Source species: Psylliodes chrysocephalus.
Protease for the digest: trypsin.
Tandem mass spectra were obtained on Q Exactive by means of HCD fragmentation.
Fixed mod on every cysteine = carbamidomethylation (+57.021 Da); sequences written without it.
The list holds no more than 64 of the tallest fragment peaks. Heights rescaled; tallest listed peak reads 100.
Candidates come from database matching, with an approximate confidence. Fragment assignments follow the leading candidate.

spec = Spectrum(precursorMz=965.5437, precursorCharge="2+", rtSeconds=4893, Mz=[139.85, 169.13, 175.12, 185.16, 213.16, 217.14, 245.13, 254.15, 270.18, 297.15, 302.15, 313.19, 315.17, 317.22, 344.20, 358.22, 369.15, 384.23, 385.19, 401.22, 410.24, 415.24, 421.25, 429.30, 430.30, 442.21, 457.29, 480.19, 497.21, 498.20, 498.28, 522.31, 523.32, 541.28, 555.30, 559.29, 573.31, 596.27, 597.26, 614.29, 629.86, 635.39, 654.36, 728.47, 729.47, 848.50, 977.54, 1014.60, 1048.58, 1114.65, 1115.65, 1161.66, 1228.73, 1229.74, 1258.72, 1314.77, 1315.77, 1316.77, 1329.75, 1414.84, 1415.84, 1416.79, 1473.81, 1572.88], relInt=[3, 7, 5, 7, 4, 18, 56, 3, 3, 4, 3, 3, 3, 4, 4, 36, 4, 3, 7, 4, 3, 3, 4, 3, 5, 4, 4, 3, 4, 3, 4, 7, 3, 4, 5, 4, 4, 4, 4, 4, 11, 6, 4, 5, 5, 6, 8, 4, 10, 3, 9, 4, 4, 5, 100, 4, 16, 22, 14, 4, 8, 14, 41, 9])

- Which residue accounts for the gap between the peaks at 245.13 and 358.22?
  Between the peaks lies a gap of 113.09, matching leucine or isoleucine (L/I), for which the residue mass is 113.08.

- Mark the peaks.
  175.12: y1 | 421.25: y3 | 522.31: y4 | 635.39: y5 | 848.50: y7 | 977.54: y8 | 1048.58: y9 | 1161.66: y10 | 1258.72: y11 | 629.86: y11^2+ | 1329.75: y12 | 1416.79: y13 | 1473.81: y14 | 1572.88: y15 | 245.13: b2 | 358.22: b3 | 457.29: b4 | 654.36: b7-H2O | 217.14: a2 | 185.16: LV-CO internal | 213.16: LV internal | 270.18: LVG internal | 315.17: VGSA internal | 344.20: MLV internal | 401.22: MLVG internal

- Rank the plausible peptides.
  {"LMLVGSAPLAENVLTFVR": "secure, 99%"}

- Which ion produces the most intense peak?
  The signal at m/z 1258.72 corresponds to y11, namely the last 11 residues (PLAENVLTFVR), charge 1+.

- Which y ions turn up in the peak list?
  y1, y3, y4, y5, y7, y8, y9, y10, y11, y12, y13, y14 and y15.

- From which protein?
  Long-chain-fatty-acid--CoA ligase (PSYICH_LOCUS9766, A0A9P0D4G9), residues 394 to 411.